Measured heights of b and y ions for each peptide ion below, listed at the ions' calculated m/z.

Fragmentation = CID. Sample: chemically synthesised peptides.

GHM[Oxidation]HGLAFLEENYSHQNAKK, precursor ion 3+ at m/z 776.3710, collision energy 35
```text
[240.0946,8] = b(4)++
[275.2078,14] = y(2)
[325.1474,17] = b(6)++
[342.1230,168] = b(3)
[346.2449,36] = y(3)
[360.6660,33] = b(7)++
[363.2063,42] = y(6)++
[406.7223,40] = y(7)++
[434.2001,61] = b(8)++
[460.2878,78] = y(4)
[479.1820,76] = b(4)
[488.2540,93] = y(8)++
[490.7422,116] = b(9)++
[536.2034,82] = b(5)
[545.2755,192] = y(9)++
[555.2635,191] = b(10)++
[588.3464,125] = y(5)
[609.7968,196] = y(10)++
[619.7848,156] = b(11)++
[649.2875,150] = b(6)
[674.3180,76] = y(11)++
[676.8062,165] = b(12)++
[720.3246,187] = b(7)
[725.4053,169] = y(6)
[730.8600,116] = y(12)++
[758.3379,1000] = b(13)++
[801.8539,32] = b(14)++
[804.3943,105] = y(13)++
[812.4373,272] = y(7)
[839.9128,141] = y(14)++
[867.3930,98] = b(8)
[870.3834,130] = b(15)++
[896.4548,102] = y(15)++
[934.4127,102] = b(16)++
[975.5007,146] = y(8)
[980.4771,84] = b(9)
[991.4341,141] = b(17)++
[1089.5436,118] = y(9)
[1091.0001,246] = b(19)++
[1109.5197,89] = b(10)
[1135.5422,9] = y(19)++
[1218.5862,66] = y(10)
[1238.5623,74] = b(11)
[1347.6288,52] = y(11)
[1352.6052,12] = b(12)
[1460.7129,22] = y(12)
[1515.6686,15] = b(13)
[1602.7006,8] = b(14)
[1607.7812,14] = y(13)
```

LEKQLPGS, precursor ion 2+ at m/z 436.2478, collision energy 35
```text
[163.0713,8] = y(2)
[243.1339,420] = b(2)
[250.1474,2] = b(4)++
[260.1241,894] = y(3)
[306.6894,6] = b(5)++
[315.1845,2] = y(6)++
[355.2158,114] = b(6)++
[371.2289,44] = b(3)
[373.2082,75] = y(4)
[379.7058,14] = y(7)++
[383.7265,142] = b(7)++
[499.2875,77] = b(4)
[501.2667,35] = y(5)
[612.3715,812] = b(5)
[629.3617,1000] = y(6)
[709.4243,17] = b(6)
[758.4043,143] = y(7)
[766.4457,50] = b(7)
```

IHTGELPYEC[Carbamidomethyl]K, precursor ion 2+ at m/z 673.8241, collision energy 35
```text
[251.1503,330] = b(2)
[269.6346,1] = b(5)++
[307.1435,108] = y(2)
[352.1979,99] = b(3)
[409.2194,10] = b(4)
[436.1860,17] = y(3)
[456.2347,1] = b(8)++
[498.2288,1] = y(8)++
[538.2620,71] = b(5)
[548.7526,3] = y(9)++
[599.2494,9] = y(4)
[600.7713,12] = b(10)++
[617.2820,286] = y(10)++
[651.3461,177] = b(6)
[696.3021,287] = y(5)
[748.3988,4] = b(7)
[809.3862,118] = y(6)
[911.4622,26] = b(8)
[938.4288,31] = y(7)
[995.4503,336] = y(8)
[1040.5048,135] = b(9)
[1096.4979,1000] = y(9)
[1200.5354,22] = b(10)
[1233.5569,1] = y(10)
```